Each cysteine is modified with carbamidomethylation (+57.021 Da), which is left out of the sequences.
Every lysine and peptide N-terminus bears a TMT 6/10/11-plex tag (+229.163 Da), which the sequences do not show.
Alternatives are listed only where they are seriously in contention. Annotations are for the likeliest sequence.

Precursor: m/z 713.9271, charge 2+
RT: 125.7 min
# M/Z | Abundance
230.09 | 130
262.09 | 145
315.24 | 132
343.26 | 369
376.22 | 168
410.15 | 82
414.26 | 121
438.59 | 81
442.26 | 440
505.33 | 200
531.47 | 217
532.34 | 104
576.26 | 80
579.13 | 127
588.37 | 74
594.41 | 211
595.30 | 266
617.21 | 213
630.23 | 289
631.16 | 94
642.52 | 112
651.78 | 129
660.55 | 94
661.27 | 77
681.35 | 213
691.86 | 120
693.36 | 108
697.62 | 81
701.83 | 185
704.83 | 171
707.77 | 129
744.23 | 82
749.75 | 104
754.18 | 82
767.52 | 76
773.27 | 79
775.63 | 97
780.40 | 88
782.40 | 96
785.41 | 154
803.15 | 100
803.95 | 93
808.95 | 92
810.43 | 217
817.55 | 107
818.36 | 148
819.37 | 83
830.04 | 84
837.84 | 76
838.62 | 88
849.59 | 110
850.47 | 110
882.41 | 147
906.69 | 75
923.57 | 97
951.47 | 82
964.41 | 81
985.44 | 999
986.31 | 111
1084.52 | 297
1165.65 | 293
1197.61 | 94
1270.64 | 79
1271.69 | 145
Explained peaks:
- 262.09: y2 +SR
- 617.21: y5 +LLE
- 985.44: y9
- 1084.52: y10 +V
- 343.26: b1 +L
- 442.26: b2 +V
- 681.35: b5 +PAA
- 810.43: b6 +E
- 923.57: b7 +L
- 1165.65: b9 +LE
- 315.24: a1
- 414.26: a2
- 782.40: a6
- 704.83: parent-18^2+
- 986.31: y9 13C
Proposed sequence: LVPAAELLESR
Match probability: 99%
Chemical formula: C61[13C]4H112N15[15N]O19
Precursor mass error: +0.2 ppm
Share of listed intensity explained: 41%
Bond coverage: 6 of 10
Measured neutral mass: 1425.840 Da

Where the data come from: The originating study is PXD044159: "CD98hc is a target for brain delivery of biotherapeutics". Species: Homo sapiens. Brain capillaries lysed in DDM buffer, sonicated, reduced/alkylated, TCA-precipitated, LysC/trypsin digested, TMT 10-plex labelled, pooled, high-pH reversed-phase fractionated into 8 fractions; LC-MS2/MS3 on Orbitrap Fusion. The digesting enzyme was trypsin. Instrument: Orbitrap Fusion; fragmentation: CID. The fragment scans are low resolution (about ±0.5 m/z).